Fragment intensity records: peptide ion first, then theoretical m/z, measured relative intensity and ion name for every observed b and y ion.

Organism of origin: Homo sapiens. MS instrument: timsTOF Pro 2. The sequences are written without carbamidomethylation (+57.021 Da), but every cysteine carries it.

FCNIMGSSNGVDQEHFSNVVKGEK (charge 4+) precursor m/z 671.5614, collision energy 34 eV
{308.106, 15} b2
{333.177, 50} y3
{422.149, 47} b3
{461.272, 15} y4
{535.233, 15} b4
{572.809, 100} y10^2
{637.330, 39} y11^2
{758.873, 56} y13^2
{1144.611, 29} y10
{1516.739, 42} y13

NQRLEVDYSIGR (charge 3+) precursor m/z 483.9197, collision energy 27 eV
{345.224, 66} y3
{432.257, 28} y4
{595.320, 29} y5
{641.337, 46} b5
{668.354, 57} y11^2
{710.347, 78} y6
{740.405, 60} b6
{809.415, 29} y7
{855.432, 100} b7

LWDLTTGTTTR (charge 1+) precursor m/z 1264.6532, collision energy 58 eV
{535.283, 76} y5
{787.398, 100} b7
{850.463, 55} y8
{965.490, 55} y9
{989.494, 55} b9

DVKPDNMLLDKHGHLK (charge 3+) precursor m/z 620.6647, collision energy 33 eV
{260.197, 14} y2
{397.256, 59} y3
{440.250, 38} b4
{454.277, 28} y4
{591.336, 100} y5
{596.337, 84} y10^2
{653.358, 77} y11^2
{669.320, 18} b6
{719.431, 69} y6
{759.398, 68} y13^2
{800.361, 47} b7
{800.899, 84} b14^2
{834.458, 70} y7
{947.542, 57} y8

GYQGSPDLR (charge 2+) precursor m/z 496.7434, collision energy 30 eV
{288.203, 100} y2
{349.151, 23} b3
{403.230, 56} y3
{500.283, 11} y4
{644.336, 84} y6
{772.395, 13} y7

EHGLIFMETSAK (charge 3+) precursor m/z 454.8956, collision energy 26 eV
{218.150, 44} y2
{267.109, 31} b2
{305.182, 61} y3
{324.130, 28} b3
{406.230, 84} y4
{437.214, 71} b4
{520.278, 60} y9^2
{535.272, 24} y5
{550.298, 61} b5
{573.268, 100} b10^2
{666.313, 38} y6
{697.367, 48} b6
{813.381, 54} y7

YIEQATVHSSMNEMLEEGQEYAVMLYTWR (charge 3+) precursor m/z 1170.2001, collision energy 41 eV
{277.155, 29} b2
{361.198, 20} y2
{462.246, 71} y3
{625.309, 65} y4
{730.356, 100} y11^2
{738.393, 20} y5
{867.895, 56} b15^2
{869.434, 58} y6
{887.909, 34} y14^2
{932.416, 17} b16^2
{968.502, 43} y7
{996.938, 60} b17^2
{1025.448, 8} b18^2
{1039.539, 21} y8
{1089.478, 51} b19^2
{1153.999, 17} b20^2
{1202.603, 9} y9
{1235.531, 34} b21^2
{1320.583, 63} b23^2
{1352.596, 21} y22^2
{1442.646, 21} b25^2
{1488.172, 31} y25^2
{1490.658, 17} b13
{1516.725, 40} y12
{1524.177, 9} b26^2
{1574.701, 18} b27^2